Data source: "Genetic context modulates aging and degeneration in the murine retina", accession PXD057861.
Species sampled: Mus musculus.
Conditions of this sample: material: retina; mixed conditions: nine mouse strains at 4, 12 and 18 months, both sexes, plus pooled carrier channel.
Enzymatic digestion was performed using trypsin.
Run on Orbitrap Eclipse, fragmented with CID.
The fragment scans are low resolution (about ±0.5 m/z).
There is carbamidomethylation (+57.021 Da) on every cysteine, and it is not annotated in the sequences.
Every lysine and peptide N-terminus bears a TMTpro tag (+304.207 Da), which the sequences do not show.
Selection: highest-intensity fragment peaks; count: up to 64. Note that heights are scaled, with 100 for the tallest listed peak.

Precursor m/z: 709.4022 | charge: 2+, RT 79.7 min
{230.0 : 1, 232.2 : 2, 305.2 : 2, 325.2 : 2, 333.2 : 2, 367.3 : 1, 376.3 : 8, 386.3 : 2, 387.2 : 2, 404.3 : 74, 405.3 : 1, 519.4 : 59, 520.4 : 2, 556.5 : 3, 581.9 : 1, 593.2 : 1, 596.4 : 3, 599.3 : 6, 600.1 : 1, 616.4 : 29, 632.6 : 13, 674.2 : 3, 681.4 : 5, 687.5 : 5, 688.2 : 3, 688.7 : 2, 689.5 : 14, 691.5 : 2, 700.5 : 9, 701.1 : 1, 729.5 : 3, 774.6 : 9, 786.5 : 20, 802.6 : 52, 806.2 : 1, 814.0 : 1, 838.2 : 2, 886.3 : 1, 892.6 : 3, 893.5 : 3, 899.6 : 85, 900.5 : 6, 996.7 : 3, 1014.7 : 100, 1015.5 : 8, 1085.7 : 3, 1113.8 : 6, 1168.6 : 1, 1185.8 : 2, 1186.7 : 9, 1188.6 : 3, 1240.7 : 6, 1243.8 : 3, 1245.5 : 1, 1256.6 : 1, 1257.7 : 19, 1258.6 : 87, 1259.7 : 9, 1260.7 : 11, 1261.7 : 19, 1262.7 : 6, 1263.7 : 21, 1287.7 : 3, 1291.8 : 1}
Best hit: VDIGIPDATGR, 99%
Formula: C55[13C]7H105N15[15N]2O20; Calculated monoisotopic mass: 1416.7897 Da; Explained intensity: 66%; Organism: Mus musculus; Measured neutral mass: 1416.790 Da; Cleavage: one end was not made by the enzyme
Annotation:
{230.0 : 1 ?, 232.2 : 2 y_2, 305.2 : 2 ?, 325.2 : 2 ?, 333.2 : 2 y_3, 367.3 : 1 ?, 376.3 : 8 a_1, 386.3 : 2 ?, 387.2 : 2 ?, 404.3 : 74 y_4, 405.3 : 1 y_4 M+1, 519.4 : 59 b_2 or y_5, 520.4 : 2 ?, 556.5 : 3 ?, 581.9 : 1 ?, 593.2 : 1 ?, 596.4 : 3 ?, 599.3 : 6 y_6-NH3, 600.1 : 1 ?, 616.4 : 29 y_6, 632.6 : 13 b_3, 674.2 : 3 ?, 681.4 : 5 ?, 687.5 : 5 ?, 688.2 : 3 ?, 688.7 : 2 ?, 689.5 : 14 b_4, 691.5 : 2 ?, 700.5 : 9 precursor-H2O++, 701.1 : 1 ?, 729.5 : 3 y_7, 774.6 : 9 a_5, 786.5 : 20 y_8, 802.6 : 52 b_5, 806.2 : 1 ?, 814.0 : 1 ?, 838.2 : 2 ?, 886.3 : 1 ?, 892.6 : 3 ?, 893.5 : 3 ?, 899.6 : 85 y_9, 900.5 : 6 y_9 M+1, 996.7 : 3 ?, 1014.7 : 100 y_10 or b_7, 1015.5 : 8 ?, 1085.7 : 3 b_8, 1113.8 : 6 ?, 1168.6 : 1 ?, 1185.8 : 2 ?, 1186.7 : 9 b_9, 1188.6 : 3 ?, 1240.7 : 6 ?, 1243.8 : 3 b_10, 1245.5 : 1 ?, 1256.6 : 1 ?, 1257.7 : 19 ?, 1258.6 : 87 ?, 1259.7 : 9 ?, 1260.7 : 11 ?, 1261.7 : 19 ?, 1262.7 : 6 ?, 1263.7 : 21 ?, 1287.7 : 3 ?, 1291.8 : 1 ?}